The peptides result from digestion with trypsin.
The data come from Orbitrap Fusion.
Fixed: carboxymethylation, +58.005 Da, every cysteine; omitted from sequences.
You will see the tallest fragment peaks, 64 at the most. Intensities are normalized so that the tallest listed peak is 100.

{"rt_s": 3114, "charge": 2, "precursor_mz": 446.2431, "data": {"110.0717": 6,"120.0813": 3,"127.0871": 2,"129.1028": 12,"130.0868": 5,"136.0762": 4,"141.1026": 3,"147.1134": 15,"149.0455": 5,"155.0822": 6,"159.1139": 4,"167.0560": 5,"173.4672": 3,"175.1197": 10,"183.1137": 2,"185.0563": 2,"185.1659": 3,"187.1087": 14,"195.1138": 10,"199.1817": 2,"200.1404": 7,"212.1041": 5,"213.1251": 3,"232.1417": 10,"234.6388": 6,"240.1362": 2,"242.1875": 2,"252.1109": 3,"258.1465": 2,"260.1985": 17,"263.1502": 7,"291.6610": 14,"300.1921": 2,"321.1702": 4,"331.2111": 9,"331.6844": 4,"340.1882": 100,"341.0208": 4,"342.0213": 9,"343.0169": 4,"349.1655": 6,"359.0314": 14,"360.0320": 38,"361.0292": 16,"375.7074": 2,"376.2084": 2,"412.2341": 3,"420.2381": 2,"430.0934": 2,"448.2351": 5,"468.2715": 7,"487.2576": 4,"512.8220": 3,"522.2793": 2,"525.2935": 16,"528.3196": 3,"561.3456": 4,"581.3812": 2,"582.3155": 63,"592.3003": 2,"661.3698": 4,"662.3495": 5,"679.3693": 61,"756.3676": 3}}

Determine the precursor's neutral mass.
Evaluating 2 × (m/z − 1.00728) gives 890.472 Da.

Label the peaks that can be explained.
y1: 175.12
y2: 232.14
y3: 331.21
y4: 468.27
y4++: 234.64
y5: 525.29
y5++: 263.15
y6: 582.32
y6++: 291.66
y7: 679.37
y7++: 340.19
y8++: 375.71
b2: 213.13
b2-H2O: 195.11
internal-PG-CO: 127.09
internal-PG: 155.08
internal-PGG: 212.10
internal-GGH: 252.11
internal-PGGH: 349.17
internal-PGGHV: 448.24
imm H: 110.07

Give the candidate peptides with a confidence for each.
(fo)-LAPGGHVGR
How sure: highly likely, 85%
Also possible: n/a

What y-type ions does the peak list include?
y1, y2, y3, y4, y5, y6, y7 and y8.

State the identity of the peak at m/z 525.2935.
That's y5 at m/z 525.2935, in other words the last 5 residues (GHVGR), charge 1+.

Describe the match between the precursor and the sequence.
The calculated m/z comes out at 446.2434, for an error of -0.7 ppm.

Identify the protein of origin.
Large ribosomal subunit protein uL4 (RPL4, P36578), residues 240 to 248.